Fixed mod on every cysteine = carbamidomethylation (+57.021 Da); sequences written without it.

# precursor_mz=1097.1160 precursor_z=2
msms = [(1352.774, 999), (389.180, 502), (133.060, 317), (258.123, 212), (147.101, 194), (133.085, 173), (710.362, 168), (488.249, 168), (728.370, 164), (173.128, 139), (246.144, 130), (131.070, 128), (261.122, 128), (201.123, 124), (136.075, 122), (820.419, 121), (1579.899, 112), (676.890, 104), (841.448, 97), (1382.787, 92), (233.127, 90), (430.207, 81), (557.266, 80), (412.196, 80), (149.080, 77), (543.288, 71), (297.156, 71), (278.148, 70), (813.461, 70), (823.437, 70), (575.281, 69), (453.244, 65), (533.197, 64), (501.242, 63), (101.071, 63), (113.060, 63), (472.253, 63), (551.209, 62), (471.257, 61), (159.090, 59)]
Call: WAITAAGGIPPLVQILETGSAK
Confidence: fairly high
Molecular formula: C101H165N25O29; Precursor error: -1.4 ppm; Share of listed intensity explained: 43%; Cleavages seen: 6 of 21; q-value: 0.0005; Order taken from the database: W1-A2, I3-T4, P10-K22
What each peak is: 101.07 Q immonium, 159.09 W immonium, 201.12 y(2)-17, 258.12 b(2), 472.25 b(4), 543.29 b(5), 676.89 y(13)^2, 710.36 b(8)-18, 728.37 b(8), 813.46 a(9), 823.44 b(9)-18, 841.45 b(9), 1352.77 y(13), 1579.90 y(16)

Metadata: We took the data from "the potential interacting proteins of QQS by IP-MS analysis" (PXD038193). The sample under study is from Arabidopsis thaliana. Sample details: material: anthers; time: flower stage 12-15; genotype: QQS overexpression (35S:QQS-Flag); extract: anti-FLAG immunoprecipitation. Peptides were produced with trypsin as the protease. How were the spectra acquired? On LTQ, using HCD.